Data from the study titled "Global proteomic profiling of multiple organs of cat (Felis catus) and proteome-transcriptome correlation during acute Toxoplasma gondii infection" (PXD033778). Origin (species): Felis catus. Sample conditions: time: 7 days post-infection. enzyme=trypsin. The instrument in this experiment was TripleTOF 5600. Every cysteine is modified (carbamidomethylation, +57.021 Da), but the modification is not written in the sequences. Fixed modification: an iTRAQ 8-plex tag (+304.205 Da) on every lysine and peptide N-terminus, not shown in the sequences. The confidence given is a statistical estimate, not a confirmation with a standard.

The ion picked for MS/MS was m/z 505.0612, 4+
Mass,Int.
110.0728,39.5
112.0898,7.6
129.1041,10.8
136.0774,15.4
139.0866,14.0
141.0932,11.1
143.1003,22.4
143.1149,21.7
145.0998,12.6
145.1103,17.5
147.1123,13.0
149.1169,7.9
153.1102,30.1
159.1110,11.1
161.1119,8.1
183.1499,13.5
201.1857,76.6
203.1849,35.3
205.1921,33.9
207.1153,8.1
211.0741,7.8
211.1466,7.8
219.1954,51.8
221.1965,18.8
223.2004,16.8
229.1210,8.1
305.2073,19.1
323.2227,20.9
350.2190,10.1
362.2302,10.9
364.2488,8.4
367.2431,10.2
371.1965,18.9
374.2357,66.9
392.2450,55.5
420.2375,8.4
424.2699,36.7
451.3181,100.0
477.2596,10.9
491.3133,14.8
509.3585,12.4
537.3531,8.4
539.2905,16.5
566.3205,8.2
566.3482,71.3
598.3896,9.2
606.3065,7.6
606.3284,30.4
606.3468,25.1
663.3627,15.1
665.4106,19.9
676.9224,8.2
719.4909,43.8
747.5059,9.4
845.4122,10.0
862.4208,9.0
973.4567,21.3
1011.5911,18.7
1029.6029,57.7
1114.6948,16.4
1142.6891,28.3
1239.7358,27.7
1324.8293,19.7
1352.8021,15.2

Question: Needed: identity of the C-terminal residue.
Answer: Lysine, written K.

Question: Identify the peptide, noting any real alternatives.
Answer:
1. SVDGPIRLPIVDK [very strong, 99%]

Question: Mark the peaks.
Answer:
y1: 451.32
y2: 566.35
y3: 665.41
b1: 392.25
b2: 491.31
b3: 606.35
b4: 663.36
b7: 1029.60
b8: 1142.69
b9: 1239.74
b10: 1352.80
b10++: 676.92
b7-H2O: 1011.59
a1: 364.25
a8: 1114.69
a10: 1324.83
internal PIR: 367.24
internal GPIR: 424.27

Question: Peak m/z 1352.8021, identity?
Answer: Identity of m/z 1352.8021: b10 - the first 10 residues (SVDGPIRLPI), charge 1+.

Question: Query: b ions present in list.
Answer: b1, b2, b3, b4, b7, b8, b9 and b10.

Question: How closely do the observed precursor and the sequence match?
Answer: The calculated m/z equals 505.0621; accordingly, the error equals -1.8 ppm.